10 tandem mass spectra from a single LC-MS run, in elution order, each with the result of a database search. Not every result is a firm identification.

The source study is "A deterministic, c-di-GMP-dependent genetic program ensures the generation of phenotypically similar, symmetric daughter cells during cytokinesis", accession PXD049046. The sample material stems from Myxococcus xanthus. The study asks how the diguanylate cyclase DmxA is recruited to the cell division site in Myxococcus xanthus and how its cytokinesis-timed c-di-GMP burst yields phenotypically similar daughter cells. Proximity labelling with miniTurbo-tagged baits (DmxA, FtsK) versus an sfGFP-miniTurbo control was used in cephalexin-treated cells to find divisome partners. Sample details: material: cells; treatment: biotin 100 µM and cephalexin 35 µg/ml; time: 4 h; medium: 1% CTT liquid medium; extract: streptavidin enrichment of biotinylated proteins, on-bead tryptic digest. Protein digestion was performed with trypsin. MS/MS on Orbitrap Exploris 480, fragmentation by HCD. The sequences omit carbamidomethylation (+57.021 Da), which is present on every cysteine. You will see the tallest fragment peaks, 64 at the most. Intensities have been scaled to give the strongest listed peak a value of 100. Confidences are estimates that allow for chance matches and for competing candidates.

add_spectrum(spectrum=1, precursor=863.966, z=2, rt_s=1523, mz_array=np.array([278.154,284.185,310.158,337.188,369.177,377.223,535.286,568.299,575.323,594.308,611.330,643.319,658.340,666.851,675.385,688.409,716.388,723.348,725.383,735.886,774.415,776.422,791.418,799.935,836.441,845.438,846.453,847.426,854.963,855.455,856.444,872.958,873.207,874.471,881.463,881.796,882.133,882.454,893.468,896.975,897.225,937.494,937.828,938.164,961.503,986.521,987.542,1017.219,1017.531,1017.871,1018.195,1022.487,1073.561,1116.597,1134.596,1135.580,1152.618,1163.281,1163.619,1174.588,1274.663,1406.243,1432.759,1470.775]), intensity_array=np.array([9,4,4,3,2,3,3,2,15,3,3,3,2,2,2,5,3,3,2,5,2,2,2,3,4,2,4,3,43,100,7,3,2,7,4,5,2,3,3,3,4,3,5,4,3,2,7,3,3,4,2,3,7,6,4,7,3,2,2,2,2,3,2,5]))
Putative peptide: QKK[Biotin]ELGELPTVMK (confidence 90%)
Explained intensity: 70%
Protein's organism: Myxococcus xanthus
Neutral mass: 1725.917 Da
Annotated peaks: y2 = 278.154, y3 = 377.223, y5 = 575.323, y6 = 688.409, y8 = 874.471, y9 = 987.542, y10 = 1116.597, y11 = 1470.775, y11(2+) = 735.886, y12(2+) = 799.935, b3 = 611.330, b8 = 1152.618, b11(2+) = 725.383, y8-H2O = 856.444, y12-NH3(2+) = 791.418, b3-NH3 = 594.308, b4-NH3 = 723.348, b5-NH3 = 836.441, b6-NH3 = 893.468, b7-NH3 = 1022.487, b8-H2O = 1134.596, b8-NH3 = 1135.580, b8-NH3(2+) = 568.299, b10-H2O(2+) = 666.851, b11-NH3 = 1432.759, b11-H2O(2+) = 716.388, precursor-H2O(2+) = 854.963, precursor-NH3(2+) = 855.455

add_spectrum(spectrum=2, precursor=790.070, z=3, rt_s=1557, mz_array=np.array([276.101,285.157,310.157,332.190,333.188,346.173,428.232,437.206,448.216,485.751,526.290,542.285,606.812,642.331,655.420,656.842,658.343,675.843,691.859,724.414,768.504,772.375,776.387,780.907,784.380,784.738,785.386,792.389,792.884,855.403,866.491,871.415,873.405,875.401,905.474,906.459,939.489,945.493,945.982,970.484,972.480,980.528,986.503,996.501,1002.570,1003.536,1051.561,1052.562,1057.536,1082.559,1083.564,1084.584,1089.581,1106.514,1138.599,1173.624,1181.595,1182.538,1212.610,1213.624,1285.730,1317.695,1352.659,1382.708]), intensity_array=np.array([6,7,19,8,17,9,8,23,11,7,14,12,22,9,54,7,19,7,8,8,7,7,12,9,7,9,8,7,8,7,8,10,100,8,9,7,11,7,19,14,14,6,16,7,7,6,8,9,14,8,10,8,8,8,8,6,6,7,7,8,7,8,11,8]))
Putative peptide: GSGKVPSEEVIEVAIPGGVDN[Deamidated]GTR (confidence 90%)
Explained intensity: 43%
Protein's organism: Myxococcus xanthus
Neutral mass: 2367.188 Da
Annotated peaks: y3 = 333.188, y4 = 448.216, y9 = 873.405, y9(2+) = 437.206, y10 = 986.503, y11 = 1057.536, b6 = 526.290, b9 = 871.415, b10 = 970.484, b10(2+) = 485.751, b11 = 1083.564, b11(2+) = 542.285, b12 = 1212.610, b12(2+) = 606.812, b14 = 1382.708, b14(2+) = 691.859, y9-H2O = 855.403, y12-H2O = 1138.599, precursor-NH3(3+) = 784.380, b12 13C = 1213.624

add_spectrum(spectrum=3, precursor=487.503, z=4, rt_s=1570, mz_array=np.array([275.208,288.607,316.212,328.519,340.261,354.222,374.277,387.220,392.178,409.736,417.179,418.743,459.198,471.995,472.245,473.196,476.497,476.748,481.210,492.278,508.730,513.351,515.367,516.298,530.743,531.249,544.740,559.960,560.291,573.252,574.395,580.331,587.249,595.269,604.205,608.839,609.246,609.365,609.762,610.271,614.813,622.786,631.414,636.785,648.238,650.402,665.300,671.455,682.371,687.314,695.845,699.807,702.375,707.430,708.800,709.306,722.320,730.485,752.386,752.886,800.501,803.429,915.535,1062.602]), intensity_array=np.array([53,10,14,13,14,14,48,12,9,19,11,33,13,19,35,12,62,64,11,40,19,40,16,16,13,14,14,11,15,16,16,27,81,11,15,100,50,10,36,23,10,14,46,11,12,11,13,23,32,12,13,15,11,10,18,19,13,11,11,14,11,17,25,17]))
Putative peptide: TPAPDQPPFVEVGSIVKK with a calcium ion in place of two protons (+37.947 Da); the site is not settled (confidence 40%)
Neutral mass: 1945.983 Da
Annotated peaks: y2 = 275.208, y3 = 374.277, y5 = 574.395, y6 = 631.414, y6(2+) = 316.212, y7 = 730.485, y15(3+) = 559.960, b6 = 648.238, y15(3+) 13C = 560.291

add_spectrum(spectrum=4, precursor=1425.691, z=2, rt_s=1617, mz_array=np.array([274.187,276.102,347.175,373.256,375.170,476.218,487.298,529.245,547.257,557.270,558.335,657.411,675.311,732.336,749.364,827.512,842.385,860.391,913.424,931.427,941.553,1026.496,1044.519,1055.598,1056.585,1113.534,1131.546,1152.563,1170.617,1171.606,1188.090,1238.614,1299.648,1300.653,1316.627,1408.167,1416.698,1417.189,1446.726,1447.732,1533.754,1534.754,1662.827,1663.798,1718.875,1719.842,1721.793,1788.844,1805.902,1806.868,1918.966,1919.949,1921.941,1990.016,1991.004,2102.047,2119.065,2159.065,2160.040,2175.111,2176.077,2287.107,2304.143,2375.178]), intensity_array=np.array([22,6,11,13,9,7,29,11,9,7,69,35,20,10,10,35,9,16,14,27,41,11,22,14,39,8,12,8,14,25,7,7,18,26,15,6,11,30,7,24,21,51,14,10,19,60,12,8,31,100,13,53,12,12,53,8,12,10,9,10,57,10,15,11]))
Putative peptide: MSGVTAQGQALSGQSFEDN[Deamidated]NGLVANVVR (confidence 75%); else MSGVTAQGQALSGQSFEDNN[Deamidated]GLVANVVR (confidence 20%)
Localization is not certain.
Neutral mass: 2849.367 Da
Annotated peaks under the best match: y2 = 274.187, y3 = 373.256, y4 = 487.298, y5 = 558.335, y6 = 657.411, y8 = 827.512, y9 = 941.553, y10 = 1056.585, y11 = 1171.606, y12 = 1300.653, y13 = 1447.732, y14 = 1534.754, y15 = 1662.827, y16 = 1719.842, y17 = 1806.868, y18 = 1919.949, y19 = 1991.004, y20 = 2119.065, y21 = 2176.077, y22 = 2304.143, y22(2+) = 1152.563, y23 = 2375.178, y23(2+) = 1188.090, y24(2+) = 1238.614, b3 = 276.102, b4 = 375.170, b5 = 476.218, b6 = 547.257, b7 = 675.311, b8 = 732.336, b9 = 860.391, b10 = 931.427, b11 = 1044.519, b12 = 1131.546, b14 = 1316.627, y17-H2O = 1788.844, y20-NH3 = 2102.047, y21-NH3 = 2159.065, y22-NH3 = 2287.107, b6-H2O = 529.245, b9-H2O = 842.385, b10-H2O = 913.424, b11-H2O = 1026.496, b12-H2O = 1113.534, a4 = 347.175, precursor-H2O(2+) = 1416.698, precursor-NH3(2+) = 1417.189

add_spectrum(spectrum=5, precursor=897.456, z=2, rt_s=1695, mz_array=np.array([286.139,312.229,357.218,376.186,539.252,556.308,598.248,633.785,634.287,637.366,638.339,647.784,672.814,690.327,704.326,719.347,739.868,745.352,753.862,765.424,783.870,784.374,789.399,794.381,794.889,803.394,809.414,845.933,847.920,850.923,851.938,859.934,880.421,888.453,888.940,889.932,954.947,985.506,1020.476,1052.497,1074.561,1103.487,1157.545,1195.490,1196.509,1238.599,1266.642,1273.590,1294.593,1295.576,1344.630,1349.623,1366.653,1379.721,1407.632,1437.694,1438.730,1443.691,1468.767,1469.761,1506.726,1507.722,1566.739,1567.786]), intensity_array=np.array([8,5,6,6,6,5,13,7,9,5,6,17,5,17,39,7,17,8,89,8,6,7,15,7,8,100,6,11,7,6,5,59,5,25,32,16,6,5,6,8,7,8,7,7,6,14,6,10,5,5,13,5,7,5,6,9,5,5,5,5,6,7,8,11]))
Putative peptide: VKEAQSVNEGDVLVVLG + a potassium ion in place of a proton (+37.956 Da) (site open) (confidence 90%)
Protein's organism: Myxococcus xanthus
Neutral mass: 1792.897 Da
Annotated peaks: y8 = 809.414, y10 = 1052.497, y12 = 1238.599, y13 = 1366.653, y14 = 1437.694, y15 = 1566.739, y16(2+) = 847.920, b5 = 556.308, b11 = 1195.490, b11(2+) = 598.248, b12(2+) = 647.784, b13 = 1407.632, b13(2+) = 704.326, b14 = 1506.726, b14(2+) = 753.862, b15(2+) = 803.394, b16(2+) = 859.934, y13-NH3 = 1349.623, b14-NH3(2+) = 745.352, b15-H2O(2+) = 794.381, b15-NH3(2+) = 794.889, b16-H2O(2+) = 850.923, precursor-H2O(2+) = 888.453, precursor-NH3(2+) = 888.940, VLV internal = 312.229, b14 13C = 1507.722

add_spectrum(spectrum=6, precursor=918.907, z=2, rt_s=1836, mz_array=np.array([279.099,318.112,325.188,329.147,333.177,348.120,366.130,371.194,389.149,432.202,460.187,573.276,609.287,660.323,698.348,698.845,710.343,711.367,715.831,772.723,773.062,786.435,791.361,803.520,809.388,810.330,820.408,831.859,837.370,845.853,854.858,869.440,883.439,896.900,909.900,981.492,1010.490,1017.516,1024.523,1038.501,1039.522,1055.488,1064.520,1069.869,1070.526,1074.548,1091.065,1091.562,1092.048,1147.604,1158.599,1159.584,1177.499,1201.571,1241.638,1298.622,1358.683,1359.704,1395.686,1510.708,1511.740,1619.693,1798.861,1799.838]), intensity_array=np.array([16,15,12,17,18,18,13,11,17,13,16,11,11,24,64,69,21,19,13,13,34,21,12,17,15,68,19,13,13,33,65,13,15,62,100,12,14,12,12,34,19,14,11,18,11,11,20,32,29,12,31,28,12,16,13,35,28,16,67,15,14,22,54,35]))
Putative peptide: YGGEEFVIIMPETDAK and a calcium ion in place of two protons (+37.947 Da), position not fixed by the fragments (confidence 40%)
Neutral mass: 1835.799 Da
Annotated peaks: y3 = 333.177, y6 = 660.323, y7 = 791.361, y9 = 1017.516, y12(2+) = 715.831, y15(2+) = 837.370, b10 = 1177.499, b14 = 1619.693, b4-H2O = 389.149, precursor-H2O(2+) = 909.900

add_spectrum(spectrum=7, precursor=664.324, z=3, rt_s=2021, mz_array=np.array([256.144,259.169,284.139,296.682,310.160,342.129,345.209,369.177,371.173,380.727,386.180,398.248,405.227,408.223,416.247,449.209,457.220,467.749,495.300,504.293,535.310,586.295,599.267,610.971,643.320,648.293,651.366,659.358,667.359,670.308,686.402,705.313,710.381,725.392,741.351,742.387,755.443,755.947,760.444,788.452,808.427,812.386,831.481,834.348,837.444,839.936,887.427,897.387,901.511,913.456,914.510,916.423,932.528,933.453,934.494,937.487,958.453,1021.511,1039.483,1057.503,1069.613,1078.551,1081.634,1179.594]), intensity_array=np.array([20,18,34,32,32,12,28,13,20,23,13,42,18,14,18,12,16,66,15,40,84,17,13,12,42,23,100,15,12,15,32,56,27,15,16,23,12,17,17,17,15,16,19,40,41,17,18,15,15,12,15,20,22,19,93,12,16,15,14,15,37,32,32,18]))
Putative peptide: AAPM[Oxidation]K[Biotin]ATGSPWFVMVR (confidence 85%)
Explained intensity: 34%
Neutral mass: 1989.950 Da
Annotated peaks: y3 = 405.227, y4 = 504.293, y5 = 651.366, y6 = 837.444, y7 = 934.494, y7(2+) = 467.749, y8 = 1021.511, y9 = 1078.551, y10 = 1179.594, b5 = 741.351, b5(2+) = 371.173, b6 = 812.386, b7(2+) = 457.220, y14-NH3(2+) = 916.423, b9-H2O = 1039.483, PM[Oxidation]K[Biotin] internal = 599.267, APM[Oxidation]K[Biotin] internal = 670.308

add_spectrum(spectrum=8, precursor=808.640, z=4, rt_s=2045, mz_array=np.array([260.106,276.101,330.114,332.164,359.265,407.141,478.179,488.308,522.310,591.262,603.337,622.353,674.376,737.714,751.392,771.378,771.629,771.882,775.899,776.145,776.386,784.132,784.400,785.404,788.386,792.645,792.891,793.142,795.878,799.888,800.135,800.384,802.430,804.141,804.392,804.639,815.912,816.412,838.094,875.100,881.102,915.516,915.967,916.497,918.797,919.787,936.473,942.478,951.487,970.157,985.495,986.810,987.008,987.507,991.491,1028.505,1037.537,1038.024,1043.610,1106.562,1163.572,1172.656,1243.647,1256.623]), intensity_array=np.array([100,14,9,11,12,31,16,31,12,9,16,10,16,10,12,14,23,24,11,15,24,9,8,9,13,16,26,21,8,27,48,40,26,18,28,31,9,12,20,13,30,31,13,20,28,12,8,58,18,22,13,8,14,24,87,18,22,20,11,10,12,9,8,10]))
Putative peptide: MQM[Oxidation]ALESVDHTAASIEEEAEKIQAN[Deamidated]ELVK (confidence 65%); else M[Oxidation]QMALESVDHTAASIEEEAEKIQAN[Deamidated]ELVK (confidence 30%)
Localization is not certain.
Neutral mass: 3230.531 Da
Annotated peaks under the best match: y3 = 359.265, y4 = 488.308, y5 = 603.337, y6 = 674.376, y7 = 802.430, y8 = 915.516, y9 = 1043.610, y9(2+) = 522.310, y10 = 1172.656, y11(2+) = 622.353, y13(2+) = 751.392, y14(2+) = 815.912, y16(2+) = 915.967, y17(2+) = 951.487, y18(2+) = 987.008, y19(2+) = 1037.537, y20(3+) = 737.714, y21(2+) = 1163.572, y23(2+) = 1256.623, y23(3+) = 838.094, y24(3+) = 881.102, y25(3+) = 918.797, y26(3+) = 942.478, y27(3+) = 991.491, b2 = 260.106, b3 = 407.141, b4 = 478.179, b5 = 591.262, y7-NH3 = 785.404, precursor-CH4SO(4+) = 792.645, precursor-H2O(4+) = 804.141, precursor-NH3(4+) = 804.392, QM[Oxidation] internal = 276.101, M[Oxidation]AL internal = 332.164, precursor-CH4SO(4+) 13C = 792.891, precursor-CH4SO(4+) 13C2 = 793.142, precursor-NH3(4+) 13C = 804.639, y14(2+) 13C = 816.412, y18(2+) 13C = 987.507

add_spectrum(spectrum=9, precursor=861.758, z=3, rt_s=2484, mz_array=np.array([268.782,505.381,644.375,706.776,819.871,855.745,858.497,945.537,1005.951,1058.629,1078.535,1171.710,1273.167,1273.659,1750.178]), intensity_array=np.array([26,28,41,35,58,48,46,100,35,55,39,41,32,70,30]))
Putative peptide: LANEPFSDQDEKLLSTIAGEVLR and a calcium ion in place of two protons (+37.947 Da), position not fixed by the fragments (confidence 40%)
Neutral mass: 2582.252 Da
Annotated peaks: y6 = 644.375, y8 = 858.497, y9 = 945.537, y10 = 1058.629, y11 = 1171.710, y19(2+) = 1078.535, b12(2+) = 706.776, b14(2+) = 819.871, b18(2+) = 1005.951, precursor-H2O(3+) = 855.745

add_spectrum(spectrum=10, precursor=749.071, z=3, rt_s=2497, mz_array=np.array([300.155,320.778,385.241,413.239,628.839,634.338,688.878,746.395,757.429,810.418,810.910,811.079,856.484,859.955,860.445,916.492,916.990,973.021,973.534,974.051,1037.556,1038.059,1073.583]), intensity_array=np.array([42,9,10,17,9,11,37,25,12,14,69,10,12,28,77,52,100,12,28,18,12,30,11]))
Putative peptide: VAEILVEN[Deamidated]GRPVEFGQALFR (confidence 90%)
Explained intensity: 68%
Neutral mass: 2244.191 Da
Annotated peaks: y12(2+) = 688.878, y13(2+) = 746.395, y14(2+) = 810.910, y15(2+) = 860.445, y16(2+) = 916.990, y17(2+) = 973.534, y18(2+) = 1038.059, y19(2+) = 1073.583, b3 = 300.155, b4 = 413.239